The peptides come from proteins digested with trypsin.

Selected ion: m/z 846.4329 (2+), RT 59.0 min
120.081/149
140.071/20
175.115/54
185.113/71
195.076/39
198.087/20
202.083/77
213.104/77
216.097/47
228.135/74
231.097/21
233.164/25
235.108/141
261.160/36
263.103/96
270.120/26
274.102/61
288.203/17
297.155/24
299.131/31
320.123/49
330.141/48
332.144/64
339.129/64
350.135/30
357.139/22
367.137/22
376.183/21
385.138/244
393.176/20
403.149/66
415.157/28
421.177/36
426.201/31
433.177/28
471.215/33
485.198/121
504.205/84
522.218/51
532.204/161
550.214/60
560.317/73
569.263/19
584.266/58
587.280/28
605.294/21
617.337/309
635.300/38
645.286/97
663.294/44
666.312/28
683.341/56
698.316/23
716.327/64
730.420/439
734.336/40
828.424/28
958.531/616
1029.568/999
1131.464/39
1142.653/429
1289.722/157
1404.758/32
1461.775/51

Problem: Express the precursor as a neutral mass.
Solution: 1690.851 Da, i.e. (m/z − 1.00728) × 2.

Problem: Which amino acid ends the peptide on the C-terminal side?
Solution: Arginine (R)

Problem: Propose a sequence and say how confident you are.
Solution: ETGDFLALDLGGTNLR [0.99]

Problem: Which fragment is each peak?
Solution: 1029.568 -> y10+; 958.531 -> y9+; 730.420 -> y7+; 1142.653 -> y11+; 617.337 -> y6+; 385.138 -> b4-H2O+; 532.204 -> b5-H2O+; 1289.722 -> y12+; 120.081 -> imm. F; 235.108 -> DF-CO internal; 645.286 -> b6-H2O+; 263.103 -> DF internal; 228.135 -> NL internal; 560.317 -> y5+; 403.149 -> b4+; 716.327 -> b7-H2O+; 274.102 -> TGD internal; 550.214 -> b5+; 522.218 -> a5+; 1461.775 -> y14+; 320.123 -> GDF internal; 330.141 -> GGTN internal; 216.097 -> TN internal; 663.294 -> b6+; 734.336 -> b7+; 635.300 -> a6+; 261.160 -> FL internal; 1404.758 -> y13+; 828.424 -> y8-NH3+; 233.164 -> FL-CO internal; 231.097 -> b2+; 198.087 -> TN-H2O internal; 288.203 -> y2+

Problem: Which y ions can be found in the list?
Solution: y2, y5, y6, y7, y9, y10, y11, y12, y13 and y14.